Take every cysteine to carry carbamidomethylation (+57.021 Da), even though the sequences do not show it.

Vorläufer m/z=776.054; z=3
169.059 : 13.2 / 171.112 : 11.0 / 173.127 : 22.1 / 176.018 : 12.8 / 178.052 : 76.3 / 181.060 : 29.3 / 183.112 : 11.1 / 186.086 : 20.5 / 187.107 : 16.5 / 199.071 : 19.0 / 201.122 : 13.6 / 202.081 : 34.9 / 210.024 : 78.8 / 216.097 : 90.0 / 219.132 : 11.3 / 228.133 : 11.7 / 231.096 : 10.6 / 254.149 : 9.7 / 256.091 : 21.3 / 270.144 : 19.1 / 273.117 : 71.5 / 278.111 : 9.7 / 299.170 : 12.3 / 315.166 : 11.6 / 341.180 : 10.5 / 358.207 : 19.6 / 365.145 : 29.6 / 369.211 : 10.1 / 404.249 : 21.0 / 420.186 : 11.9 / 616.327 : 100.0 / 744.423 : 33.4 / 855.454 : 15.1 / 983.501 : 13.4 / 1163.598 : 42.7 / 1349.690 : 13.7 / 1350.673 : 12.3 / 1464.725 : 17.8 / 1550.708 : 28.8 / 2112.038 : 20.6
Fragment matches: 404.249 y4+, 616.327 y6+, 744.423 y7+, 1163.598 y10+, 1349.690 y11+, 216.097 b2+, 273.117 b3+, 855.454 y8-NH3+, 983.501 y9-NH3+, 199.071 b2-NH3+, 256.091 b3-NH3+, 171.112 internal GI, 173.127 internal IS-CO, 183.112 internal IS-H2O, 186.086 internal QG, 201.122 internal IS, 202.081 internal SN, 228.133 internal LN, 278.111 internal NY, 299.170 internal QGI, 315.166 internal ISN, 341.180 internal KPD, 365.145 internal SNY, 420.186 internal YQQ
ID: SQGISNYLNWYQQKPDGTVK - 90%
Chemical formula: C104H156N28O33
Intensity explained: 63%
Bond coverage: 7 of 19
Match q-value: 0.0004
Residues the ladder does not order: S1-Q2, I4-N9, Y11-Q13, P15-D16, G17-K20

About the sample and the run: Taxon: Mus musculus. Recorded for this sample: strain: C57BL/6J; material: testis; time: 8 weeks of age; extract: calmodulin immunoprecipitation eluate. The enzyme used for digestion was trypsin. The spectra were recorded on Q Exactive HF. The software merged each recognised isotope cluster into one peak at charge 1.